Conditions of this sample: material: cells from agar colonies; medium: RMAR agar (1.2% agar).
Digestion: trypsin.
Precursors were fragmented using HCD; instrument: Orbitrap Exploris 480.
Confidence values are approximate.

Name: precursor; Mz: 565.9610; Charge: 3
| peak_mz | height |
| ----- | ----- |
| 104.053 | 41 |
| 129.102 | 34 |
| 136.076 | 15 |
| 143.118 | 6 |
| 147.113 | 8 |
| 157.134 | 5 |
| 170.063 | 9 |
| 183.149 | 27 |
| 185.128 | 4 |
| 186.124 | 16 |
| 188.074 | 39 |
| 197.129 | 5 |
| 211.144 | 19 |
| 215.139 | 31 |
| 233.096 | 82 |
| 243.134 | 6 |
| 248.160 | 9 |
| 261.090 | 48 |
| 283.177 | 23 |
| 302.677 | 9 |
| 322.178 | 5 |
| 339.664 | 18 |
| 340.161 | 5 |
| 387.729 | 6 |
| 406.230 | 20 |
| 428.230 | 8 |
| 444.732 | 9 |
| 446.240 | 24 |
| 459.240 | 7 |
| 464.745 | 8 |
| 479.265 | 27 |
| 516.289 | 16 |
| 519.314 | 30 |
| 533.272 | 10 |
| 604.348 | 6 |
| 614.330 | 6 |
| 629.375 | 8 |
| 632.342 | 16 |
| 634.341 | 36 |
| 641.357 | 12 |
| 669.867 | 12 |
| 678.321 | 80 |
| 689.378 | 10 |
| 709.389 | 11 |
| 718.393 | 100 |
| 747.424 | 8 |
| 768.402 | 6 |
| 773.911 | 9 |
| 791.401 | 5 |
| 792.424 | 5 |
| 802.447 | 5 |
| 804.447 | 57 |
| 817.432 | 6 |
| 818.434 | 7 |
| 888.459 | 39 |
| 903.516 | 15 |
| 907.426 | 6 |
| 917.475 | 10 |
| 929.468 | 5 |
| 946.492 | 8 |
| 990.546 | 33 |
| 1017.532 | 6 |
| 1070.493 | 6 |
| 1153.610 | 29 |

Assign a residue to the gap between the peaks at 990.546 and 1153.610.
Peak-to-peak difference 163.064; matches tyrosine (Y), residue mass 163.063.

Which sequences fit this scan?
1. MEPGKYSVGLDIGTTK (very strong, 99%)

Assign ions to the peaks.
  104.05 M immonium
  129.10 y1-H2O
  136.08 Y immonium
  147.11 y1
  186.12 GK internal
  233.10 a2
  248.16 y2
  261.09 b2
  283.18 PGK internal
  406.23 y4
  446.24 PGKY internal
  479.27 y14³⁺
  519.31 y5
  533.27 PGKYS internal
  632.34 PGKYSV internal
  634.34 y6
  641.36 y12²⁺
  669.87 y13²⁺
  709.39 y14-H2O²⁺
  718.39 y14²⁺
  747.42 y7
  773.91 y15-H2O²⁺
  804.45 y8
  903.52 y9
  990.55 y10
  1153.61 y11